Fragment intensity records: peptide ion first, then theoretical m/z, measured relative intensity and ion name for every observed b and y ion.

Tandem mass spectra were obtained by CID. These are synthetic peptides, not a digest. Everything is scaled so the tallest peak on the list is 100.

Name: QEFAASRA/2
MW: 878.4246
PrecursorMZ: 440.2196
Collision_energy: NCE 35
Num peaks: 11
246.156 18 y2
258.108 18 b2
311.669 27 y6++
333.188 100 y3
395.696 55 b7++
404.225 91 y4
405.177 36 b3
475.262 36 y5
476.214 18 b4
622.331 55 y6
751.373 36 y7

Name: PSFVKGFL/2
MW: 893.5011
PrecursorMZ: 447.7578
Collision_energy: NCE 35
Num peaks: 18
132.102 6 y1
185.092 30 b2
279.170 5 y2
280.166 1 b5++
282.181 1 y5++
332.160 13 b3
336.192 4 y3
355.715 3 y6++
382.211 31 b7++
399.231 1 y7++
431.229 25 b4
464.287 22 y4
559.324 9 b5
563.355 34 y5
616.345 5 b6
710.424 100 y6
763.414 20 b7
797.456 68 y7

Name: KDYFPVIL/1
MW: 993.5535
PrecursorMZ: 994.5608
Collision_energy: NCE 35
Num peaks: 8
344.254 1 y3
441.307 12 y4
554.261 24 b4
588.376 6 y5
651.314 2 b5
750.382 23 b6
751.439 3 y6
863.466 100 b7

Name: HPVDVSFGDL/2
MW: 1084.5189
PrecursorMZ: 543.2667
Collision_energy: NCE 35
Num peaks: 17
235.119 6 b2
247.129 12 y2
304.150 23 y3
334.187 4 b3
391.695 9 b7++
420.206 9 b8++
449.214 7 b4
451.219 44 y4
477.719 75 b9++
548.283 33 b5
635.315 59 b6
637.319 6 y6
752.346 4 y7
782.383 51 b7
839.405 27 b8
851.415 1 y8
954.432 100 b9

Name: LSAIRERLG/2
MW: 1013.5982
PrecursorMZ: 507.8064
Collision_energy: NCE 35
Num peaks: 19
189.123 5 y2
201.123 10 b2
272.160 6 b3
315.688 3 y5++
335.698 1 b6++
345.224 46 y3
372.230 6 y6++
385.245 3 b4
407.748 20 y7++
413.748 100 b7++
451.264 16 y8++
470.290 13 b8++
474.267 31 y4
541.346 14 b5
630.368 3 y5
670.388 27 b6
743.452 1 y6
814.489 2 y7
901.521 1 y8

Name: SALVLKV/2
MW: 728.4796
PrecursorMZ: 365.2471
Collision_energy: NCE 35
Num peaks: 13
118.086 12 y1
159.076 35 b2
246.181 8 y2
272.160 39 b3
286.213 37 y5++
306.708 41 b6++
359.265 38 y3
371.229 14 b4
458.334 55 y4
484.313 26 b5
571.418 100 y5
612.408 48 b6
642.455 1 y6

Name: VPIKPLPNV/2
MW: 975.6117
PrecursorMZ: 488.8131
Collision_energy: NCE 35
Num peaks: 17
197.128 4 b2
232.129 1 y2
310.213 3 b3
329.182 12 y3
373.252 2 b7++
390.753 1 y7++
430.274 46 b8++
438.307 3 b4
439.279 100 y8++
442.266 3 y4
539.319 5 y5
648.444 13 b6
667.414 6 y6
745.497 1 b7
780.498 14 y7
859.540 3 b8
877.551 4 y8

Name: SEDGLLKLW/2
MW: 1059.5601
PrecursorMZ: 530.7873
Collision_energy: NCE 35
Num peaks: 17
205.097 16 y1
217.082 31 b2
318.181 17 y2
332.109 3 b3
389.130 2 b4
422.750 11 y7++
428.742 3 b8++
446.276 24 y3
487.271 3 y8++
502.214 13 b5
559.360 42 y4
615.298 9 b6
672.444 11 y5
729.466 5 y6
743.393 12 b7
844.493 100 y7
856.477 33 b8

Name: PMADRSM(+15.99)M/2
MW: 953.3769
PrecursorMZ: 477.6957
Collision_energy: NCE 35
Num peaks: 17
150.058 2 y1
229.101 21 b2
297.094 2 y2
300.138 5 b3
329.652 2 b6++
363.649 3 y6++
384.126 3 y3
403.170 24 b7++
415.165 7 b4
429.169 5 y7++
540.227 8 y4
571.266 4 b5
655.254 13 y5
658.298 6 b6
726.291 100 y6
805.333 3 b7
857.331 22 y7

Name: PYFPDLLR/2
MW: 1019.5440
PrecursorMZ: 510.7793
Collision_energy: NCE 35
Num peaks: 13
175.119 2 y1
261.123 47 b2
288.203 2 y2
380.721 6 y6++
401.287 11 y3
408.192 36 b3
462.253 4 y7++
516.314 2 y4
613.367 91 y5
620.271 6 b5
760.435 100 y6
846.440 2 b7
923.499 12 y7

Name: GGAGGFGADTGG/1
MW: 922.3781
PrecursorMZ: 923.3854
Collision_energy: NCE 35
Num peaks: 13
300.130 3 b5
447.199 11 b6
477.194 13 y6
504.220 4 b7
575.257 20 b8
624.262 27 y7
681.284 21 y8
690.284 83 b9
738.305 49 y9
791.332 100 b10
809.342 27 y10
848.353 41 b11
866.364 4 y11

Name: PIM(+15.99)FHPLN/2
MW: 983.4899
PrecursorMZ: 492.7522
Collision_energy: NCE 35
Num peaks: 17
211.144 21 b2
246.145 4 y2
321.657 2 b5++
343.198 46 y3
358.180 12 b3
370.183 12 b6++
387.684 1 y6++
426.725 100 b7++
444.226 5 y7++
480.257 18 y4
505.248 5 b4
627.325 15 y5
642.307 67 b5
739.360 4 b6
774.360 45 y6
852.444 11 b7
887.444 6 y7

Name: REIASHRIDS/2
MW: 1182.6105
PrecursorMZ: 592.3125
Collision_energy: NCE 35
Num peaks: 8
425.736 8 b7++
482.278 3 b8++
539.791 100 b9++
557.304 1 b5
694.363 2 b6
785.390 1 y7
898.474 3 y8
1027.517 3 y9